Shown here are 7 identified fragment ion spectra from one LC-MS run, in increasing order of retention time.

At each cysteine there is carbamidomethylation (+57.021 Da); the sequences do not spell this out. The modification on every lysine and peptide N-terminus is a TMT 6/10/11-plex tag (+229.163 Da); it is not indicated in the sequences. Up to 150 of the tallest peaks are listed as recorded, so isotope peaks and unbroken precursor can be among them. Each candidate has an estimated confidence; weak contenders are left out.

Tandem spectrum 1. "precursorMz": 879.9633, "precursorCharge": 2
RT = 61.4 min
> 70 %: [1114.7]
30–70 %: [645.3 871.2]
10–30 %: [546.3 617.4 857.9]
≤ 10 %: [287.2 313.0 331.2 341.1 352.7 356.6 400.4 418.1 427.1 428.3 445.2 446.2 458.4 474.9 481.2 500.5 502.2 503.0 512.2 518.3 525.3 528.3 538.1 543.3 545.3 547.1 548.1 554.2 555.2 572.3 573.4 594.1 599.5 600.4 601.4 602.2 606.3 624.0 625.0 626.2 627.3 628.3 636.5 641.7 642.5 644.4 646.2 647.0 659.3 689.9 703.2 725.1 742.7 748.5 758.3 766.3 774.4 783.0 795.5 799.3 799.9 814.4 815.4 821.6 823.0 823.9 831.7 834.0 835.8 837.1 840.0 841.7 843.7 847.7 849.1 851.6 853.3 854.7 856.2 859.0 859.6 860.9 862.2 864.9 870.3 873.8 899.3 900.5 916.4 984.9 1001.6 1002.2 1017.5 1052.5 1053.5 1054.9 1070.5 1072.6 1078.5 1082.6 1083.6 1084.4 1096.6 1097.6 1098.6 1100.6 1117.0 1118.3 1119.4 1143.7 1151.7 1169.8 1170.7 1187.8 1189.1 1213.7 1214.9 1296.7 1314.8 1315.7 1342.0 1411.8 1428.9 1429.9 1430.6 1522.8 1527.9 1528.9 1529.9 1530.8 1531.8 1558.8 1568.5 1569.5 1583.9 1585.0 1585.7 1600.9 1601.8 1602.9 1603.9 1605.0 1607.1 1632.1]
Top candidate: TNTVPTGTVSPGGEGR 0.99
Calculated monoisotopic mass: 1757.9111 Da
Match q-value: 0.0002
Residues the ladder does not order: G7-T8, P11-E14
Identified fragments: y6 (572.3), y7 (659.3), y8 (758.3), y10 (916.4), y11 (1017.5), y12 (1114.7), y13 (1213.7), y14 (1314.8), y15 (1428.9), b1 (331.2), b2 (445.2), b3 (546.3), b4 (645.3), b6 (843.7), b8 (1001.6), b9 (1100.6), b10 (1187.8), b14 (1527.9), b15 (1585.0), y6-NH3 (555.2), y12-H2O (1096.6), b3-H2O (528.3), b4-H2O (627.3), b9-H2O (1082.6), a3 (518.3), a4 (617.4), p-H2O 2+ (871.2), b2 isotope (446.2), b3 isotope (547.1), b4 isotope (646.2), b9-H2O isotope (1083.6), y13 isotope (1214.9), y14 isotope (1315.7), y15 isotope (1429.9), b14 isotope (1528.9)

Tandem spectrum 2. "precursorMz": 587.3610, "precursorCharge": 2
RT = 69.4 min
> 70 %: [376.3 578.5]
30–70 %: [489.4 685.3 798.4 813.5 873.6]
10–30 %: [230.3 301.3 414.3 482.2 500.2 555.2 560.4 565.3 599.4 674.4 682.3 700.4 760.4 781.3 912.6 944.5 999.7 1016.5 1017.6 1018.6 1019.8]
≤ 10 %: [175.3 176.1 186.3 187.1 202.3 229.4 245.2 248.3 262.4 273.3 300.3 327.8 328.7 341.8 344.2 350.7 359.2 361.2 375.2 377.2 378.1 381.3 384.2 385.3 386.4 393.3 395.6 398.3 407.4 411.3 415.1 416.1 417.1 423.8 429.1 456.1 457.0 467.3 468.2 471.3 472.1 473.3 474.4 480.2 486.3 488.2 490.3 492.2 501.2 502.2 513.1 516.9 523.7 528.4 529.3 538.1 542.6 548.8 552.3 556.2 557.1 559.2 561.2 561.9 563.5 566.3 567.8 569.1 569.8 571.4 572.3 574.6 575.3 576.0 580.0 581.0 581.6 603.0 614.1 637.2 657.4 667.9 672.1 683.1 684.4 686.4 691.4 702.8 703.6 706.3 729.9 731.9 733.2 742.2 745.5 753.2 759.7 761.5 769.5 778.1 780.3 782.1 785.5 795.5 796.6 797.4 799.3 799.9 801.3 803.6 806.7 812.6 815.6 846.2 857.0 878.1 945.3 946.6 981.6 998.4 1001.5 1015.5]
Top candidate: ALGQTIVSR 0.99
Calculated monoisotopic mass: 1172.7080 Da
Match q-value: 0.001
Protein: 2'-5' RNA ligase (PAPYR_8858, A0ABQ8UF59)
Residues the ladder does not order: none
Identified fragments: y1 (175.3), y3 (361.2), y4 (474.4), y5 (575.3), y7 (760.4), y8 (873.6), b1 (301.3), b2 (414.3), b3 (471.3), b4 (599.4), b5 (700.4), b6 (813.5), b7 (912.6), b8 (999.7), y2-NH3 (245.2), y3-NH3 (344.2), b6-H2O (795.5), b8-H2O (981.6), a1 (273.3), a2 (386.4), p-H2O 2+ (578.5), y7 isotope (761.5), b6-H2O isotope (796.6)

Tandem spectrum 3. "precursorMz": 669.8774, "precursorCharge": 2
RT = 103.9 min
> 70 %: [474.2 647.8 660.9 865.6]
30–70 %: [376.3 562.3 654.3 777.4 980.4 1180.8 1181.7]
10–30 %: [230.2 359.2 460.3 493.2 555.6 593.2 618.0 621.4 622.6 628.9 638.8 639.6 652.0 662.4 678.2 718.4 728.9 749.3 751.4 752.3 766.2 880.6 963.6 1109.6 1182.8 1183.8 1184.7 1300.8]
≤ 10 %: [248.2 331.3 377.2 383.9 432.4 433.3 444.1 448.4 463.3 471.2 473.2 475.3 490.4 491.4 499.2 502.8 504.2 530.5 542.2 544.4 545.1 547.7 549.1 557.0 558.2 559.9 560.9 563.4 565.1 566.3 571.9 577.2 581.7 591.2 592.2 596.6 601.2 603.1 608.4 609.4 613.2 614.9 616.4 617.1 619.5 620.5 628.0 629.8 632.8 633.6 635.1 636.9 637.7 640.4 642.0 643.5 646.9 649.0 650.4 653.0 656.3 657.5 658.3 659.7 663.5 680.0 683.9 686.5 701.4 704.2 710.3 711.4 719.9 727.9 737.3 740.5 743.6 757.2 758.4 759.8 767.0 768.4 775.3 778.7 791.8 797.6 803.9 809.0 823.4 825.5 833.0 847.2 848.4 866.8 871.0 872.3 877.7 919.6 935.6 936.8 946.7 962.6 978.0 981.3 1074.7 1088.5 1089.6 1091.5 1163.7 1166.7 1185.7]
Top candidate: EDFGVWK 0.99
Calculated monoisotopic mass: 1337.7385 Da
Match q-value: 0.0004
Protein: Tyrosine-protein kinase ephrin type A/B receptor-like domain-containing protein (PAPYR_8490, A0ABQ8UAH5)
Residues the ladder does not order: none
Identified fragments: y1 (376.3), y2 (562.3), y4 (718.4), y5 (865.6), y6 (980.4), b1 (359.2), b2 (474.2), b3 (621.4), b4 (678.2), b5 (777.4), y4-NH3 (701.4), a1 (331.3), a3 (593.2), b6 or y6-NH3 (963.6), p-H2O 2+ (660.9), y1 isotope (377.2), b2 isotope (475.3), y2 isotope (563.4), y5 isotope (866.8), y6 isotope (981.3)

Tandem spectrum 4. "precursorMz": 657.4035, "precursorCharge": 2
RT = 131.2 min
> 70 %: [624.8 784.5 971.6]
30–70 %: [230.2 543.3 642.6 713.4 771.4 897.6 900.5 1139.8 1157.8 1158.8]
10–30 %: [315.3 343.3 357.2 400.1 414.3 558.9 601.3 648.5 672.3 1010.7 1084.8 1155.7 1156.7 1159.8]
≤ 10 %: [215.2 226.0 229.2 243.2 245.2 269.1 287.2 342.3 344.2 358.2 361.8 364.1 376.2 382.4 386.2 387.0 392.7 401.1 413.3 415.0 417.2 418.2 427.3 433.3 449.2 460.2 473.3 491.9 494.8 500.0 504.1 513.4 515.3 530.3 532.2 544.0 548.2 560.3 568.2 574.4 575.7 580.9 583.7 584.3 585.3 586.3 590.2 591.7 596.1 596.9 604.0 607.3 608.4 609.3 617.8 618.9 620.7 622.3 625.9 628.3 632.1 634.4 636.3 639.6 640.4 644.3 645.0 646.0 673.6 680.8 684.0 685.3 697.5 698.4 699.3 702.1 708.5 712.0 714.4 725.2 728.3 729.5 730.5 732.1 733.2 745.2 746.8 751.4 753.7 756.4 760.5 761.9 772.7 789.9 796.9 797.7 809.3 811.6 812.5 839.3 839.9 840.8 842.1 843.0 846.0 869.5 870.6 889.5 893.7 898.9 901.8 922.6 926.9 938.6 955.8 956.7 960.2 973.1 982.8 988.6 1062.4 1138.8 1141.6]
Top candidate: LAEVAAILER 0.99
Calculated monoisotopic mass: 1312.7917 Da
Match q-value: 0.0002
Protein: Uncharacterized protein (PAPYR_1529, A0ABQ8UYL8)
Residues the ladder does not order: none
Identified fragments: y3 (417.2), y4 (530.3), y5 (601.3), y6 (672.3), y7 (771.4), y8 (900.5), y9 (971.6), b1 (343.3), b2 (414.3), b3 (543.3), b4 (642.6), b5 (713.4), b6 (784.5), b7 (897.6), b8 (1010.7), b9 (1139.8), y2-NH3 (287.2), y4-NH3 (513.4), a1 (315.3), a3 (515.3), p-H2O 2+ (648.5), b5 isotope (714.4)

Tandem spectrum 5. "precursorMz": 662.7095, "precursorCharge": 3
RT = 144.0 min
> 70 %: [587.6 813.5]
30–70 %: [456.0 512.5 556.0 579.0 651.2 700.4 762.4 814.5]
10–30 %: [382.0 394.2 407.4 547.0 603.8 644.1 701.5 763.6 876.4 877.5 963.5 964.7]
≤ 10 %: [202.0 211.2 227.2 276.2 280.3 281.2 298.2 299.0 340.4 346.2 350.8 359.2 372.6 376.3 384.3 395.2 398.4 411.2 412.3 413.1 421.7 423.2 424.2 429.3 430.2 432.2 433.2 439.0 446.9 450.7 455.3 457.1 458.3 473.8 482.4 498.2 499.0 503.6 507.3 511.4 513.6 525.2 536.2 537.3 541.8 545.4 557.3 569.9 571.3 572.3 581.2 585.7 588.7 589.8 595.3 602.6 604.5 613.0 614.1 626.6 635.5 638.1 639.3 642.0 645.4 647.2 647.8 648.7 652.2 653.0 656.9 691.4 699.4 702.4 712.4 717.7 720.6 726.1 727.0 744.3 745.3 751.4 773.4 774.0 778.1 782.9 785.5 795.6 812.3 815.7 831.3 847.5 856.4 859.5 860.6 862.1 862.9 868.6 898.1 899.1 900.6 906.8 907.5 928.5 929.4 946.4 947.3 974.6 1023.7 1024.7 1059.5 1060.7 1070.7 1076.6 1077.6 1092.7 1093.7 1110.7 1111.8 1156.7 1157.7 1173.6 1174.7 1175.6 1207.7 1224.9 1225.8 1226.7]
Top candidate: EVIELPLSNPELFTR 0.99
Calculated monoisotopic mass: 1985.1036 Da
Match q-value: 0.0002
Protein: 26S proteasome regulatory subunit S10B B (PAPYR_4116, A0ABQ8UMN2)
Residues the ladder does not order: E1-V2, P10-E11, T14-R15
Identified fragments: y2 (276.2), y3 (423.2), y4 (536.2), y6 (762.4), y6 2+ (382.0), y7 (876.4), y8 (963.5), y8 2+ (482.4), y9 (1076.6), y10 (1173.6), y10 2+ (587.6), y11 2+ (644.1), b2 (458.3), b3 (571.3), b4 (700.4), b5 (813.5), b5 2+ (407.4), b6 2+ (456.0), b7 (1023.7), b7 2+ (512.5), b8 2+ (556.0), b9 2+ (613.0), b12 2+ (782.9), y8-NH3 (946.4), b5-H2O (795.6), b8-H2O 2+ (547.0), b9-H2O 2+ (603.8), y3 isotope (424.2), y4 isotope (537.3), b3 isotope (572.3), b4 isotope (701.5), y6 isotope (763.6), y8-NH3 isotope (947.3), y9 isotope (1077.6)

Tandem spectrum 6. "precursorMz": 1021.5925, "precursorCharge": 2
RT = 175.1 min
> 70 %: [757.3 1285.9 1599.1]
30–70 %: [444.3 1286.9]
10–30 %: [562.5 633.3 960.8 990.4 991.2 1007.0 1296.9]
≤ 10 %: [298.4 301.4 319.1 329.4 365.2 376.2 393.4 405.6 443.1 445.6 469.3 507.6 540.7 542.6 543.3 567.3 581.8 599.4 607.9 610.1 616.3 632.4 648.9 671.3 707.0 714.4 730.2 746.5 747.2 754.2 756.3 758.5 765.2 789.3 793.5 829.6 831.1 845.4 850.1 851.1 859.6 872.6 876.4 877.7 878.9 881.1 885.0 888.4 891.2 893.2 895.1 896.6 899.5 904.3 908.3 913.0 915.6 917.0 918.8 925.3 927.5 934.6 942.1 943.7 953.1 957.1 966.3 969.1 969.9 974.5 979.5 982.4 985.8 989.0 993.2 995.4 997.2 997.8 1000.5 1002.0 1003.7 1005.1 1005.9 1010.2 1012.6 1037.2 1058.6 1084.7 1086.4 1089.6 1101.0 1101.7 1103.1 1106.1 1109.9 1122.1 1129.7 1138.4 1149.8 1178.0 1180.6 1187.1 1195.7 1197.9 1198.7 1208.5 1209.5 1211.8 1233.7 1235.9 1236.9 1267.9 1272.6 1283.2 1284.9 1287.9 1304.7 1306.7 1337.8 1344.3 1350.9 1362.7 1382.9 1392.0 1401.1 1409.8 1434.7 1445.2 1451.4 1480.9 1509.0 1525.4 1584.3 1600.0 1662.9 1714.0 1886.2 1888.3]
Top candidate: VDPTDPVMLVLAWK 0.99
Calculated monoisotopic mass: 2041.1688 Da
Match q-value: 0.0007
Protein: Defective in cullin neddylation protein (PAPYR_8593, A0ABQ8UFR0)
Residues the ladder does not order: P3-D5, P6-V7, L9-V10
Identified fragments: y1 (376.2), y2 (562.5), y3 (633.3), y4 (746.5), y7 (1089.6), y9 (1285.9), y12 (1599.1), y13 (1714.0), b1 (329.4), b2 (444.3), b5 (757.3), b8 (1084.7), b10 (1296.9), b11 (1409.8), b12 (1480.9), y10-H2O (1382.9), b5 isotope (758.5), y9 isotope (1286.9), y12 isotope (1600.0)

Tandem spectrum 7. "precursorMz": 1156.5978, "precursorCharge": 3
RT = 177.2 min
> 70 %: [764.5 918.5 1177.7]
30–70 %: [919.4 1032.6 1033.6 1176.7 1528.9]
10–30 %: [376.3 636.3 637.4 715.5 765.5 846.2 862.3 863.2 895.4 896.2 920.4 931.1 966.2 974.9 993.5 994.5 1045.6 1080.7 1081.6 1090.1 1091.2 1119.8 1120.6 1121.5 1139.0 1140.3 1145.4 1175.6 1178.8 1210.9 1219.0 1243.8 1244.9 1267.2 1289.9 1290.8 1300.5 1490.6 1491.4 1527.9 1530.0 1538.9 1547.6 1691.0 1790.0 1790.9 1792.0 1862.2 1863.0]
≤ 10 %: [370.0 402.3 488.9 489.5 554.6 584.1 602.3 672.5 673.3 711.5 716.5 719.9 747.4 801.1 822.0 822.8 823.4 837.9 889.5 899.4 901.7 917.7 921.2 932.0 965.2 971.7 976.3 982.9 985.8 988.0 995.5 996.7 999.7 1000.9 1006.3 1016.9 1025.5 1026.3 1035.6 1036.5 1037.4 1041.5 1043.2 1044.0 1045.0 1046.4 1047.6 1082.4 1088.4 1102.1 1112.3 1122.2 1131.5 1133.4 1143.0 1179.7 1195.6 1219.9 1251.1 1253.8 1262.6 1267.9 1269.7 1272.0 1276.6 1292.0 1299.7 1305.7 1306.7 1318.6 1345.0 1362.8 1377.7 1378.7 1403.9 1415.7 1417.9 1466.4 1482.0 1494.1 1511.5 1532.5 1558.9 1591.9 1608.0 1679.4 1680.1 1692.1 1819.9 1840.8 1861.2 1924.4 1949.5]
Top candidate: DLGSIFMSYGNIYVASCAIGSNPGQFLK 0.99
Calculated monoisotopic mass: 3466.7671 Da
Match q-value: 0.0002
Residues the ladder does not order: D1-S4, F6-M7, G10-I12, C17-A18, P23-G24, Q25-F26
Identified fragments: y1 (376.3), y2 (489.5), y4 (764.5), y6 (918.5), y7 (1032.6), y8 (1119.8), y9 (1176.7), y10 (1289.9), y13 (1608.0), y15 2+ (889.5), b4 (602.3), b5 (715.5), b7 (993.5), b8 (1080.7), b9 (1243.8), b12 (1527.9), b13 (1691.0), b14 (1790.0), b14 2+ (895.4), b15 (1861.2), b15 2+ (931.1), b16 2+ (974.9), b18 2+ (1090.1), b21 2+ (1219.0), b26 2+ (1490.6), b17-H2O 2+ (1045.6), b5 isotope (716.5), y4 isotope (765.5), y6 isotope (919.4), b7 isotope (994.5), b9 isotope (1244.9), y10 isotope (1290.8), b13 isotope (1692.1), b15 isotope (1862.2)

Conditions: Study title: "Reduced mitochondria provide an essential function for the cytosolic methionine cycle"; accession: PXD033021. Sample organism: Paratrimastix pyriformis. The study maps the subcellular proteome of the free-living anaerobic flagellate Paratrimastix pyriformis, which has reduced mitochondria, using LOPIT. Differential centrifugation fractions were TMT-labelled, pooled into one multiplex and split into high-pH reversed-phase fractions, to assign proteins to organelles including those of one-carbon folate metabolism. Recorded for this sample: material: cells; tmt channels: differential centrifugation subcellular fractions (LOPIT). The peptides result from digestion with trypsin. Instrument: Orbitrap Fusion, CID. Expect fragment mass errors of up to 0.5 m/z.